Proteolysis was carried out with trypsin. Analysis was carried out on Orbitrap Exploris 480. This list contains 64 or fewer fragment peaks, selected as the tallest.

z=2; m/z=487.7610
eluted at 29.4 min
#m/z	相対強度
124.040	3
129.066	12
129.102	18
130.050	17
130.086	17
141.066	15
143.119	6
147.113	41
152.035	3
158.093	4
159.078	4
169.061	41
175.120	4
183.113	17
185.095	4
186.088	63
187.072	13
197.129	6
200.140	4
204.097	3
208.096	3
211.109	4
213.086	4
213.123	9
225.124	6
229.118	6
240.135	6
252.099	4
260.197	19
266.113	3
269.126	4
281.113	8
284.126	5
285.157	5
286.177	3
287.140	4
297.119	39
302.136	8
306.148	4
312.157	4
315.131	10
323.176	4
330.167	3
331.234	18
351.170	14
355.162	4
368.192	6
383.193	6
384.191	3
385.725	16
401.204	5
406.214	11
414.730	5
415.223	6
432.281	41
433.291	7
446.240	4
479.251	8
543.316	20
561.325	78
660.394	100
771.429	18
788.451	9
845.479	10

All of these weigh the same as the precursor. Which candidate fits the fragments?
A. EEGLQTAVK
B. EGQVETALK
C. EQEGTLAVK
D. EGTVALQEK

B - EGQVETALK.

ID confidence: almost certain
Peak labels: 147.113 y1; 260.197 y2; 331.234 y3; 432.281 y4; 561.325 y5; 660.394 y6; 788.451 y7; 845.479 y8; 187.072 b2; 315.131 b3; 129.102 y1-H2O; 130.086 y1-NH3; 543.316 y5-H2O; 771.429 y7-NH3; 385.725 y7-H2O++; 414.730 y8-NH3++; 169.061 b2-H2O; 297.119 b3-H2O; 159.078 a2; 479.251 prec-NH3++; 158.093 internal GQ-CO; 186.088 internal GQ; 211.109 internal VE-H2O; 229.118 internal VE; 284.126 internal ETA-H2O; 285.157 internal GQV; 286.177 internal TAL; 302.136 internal ETA; 312.157 internal VET-H2O; 330.167 internal VET; 401.204 internal VETA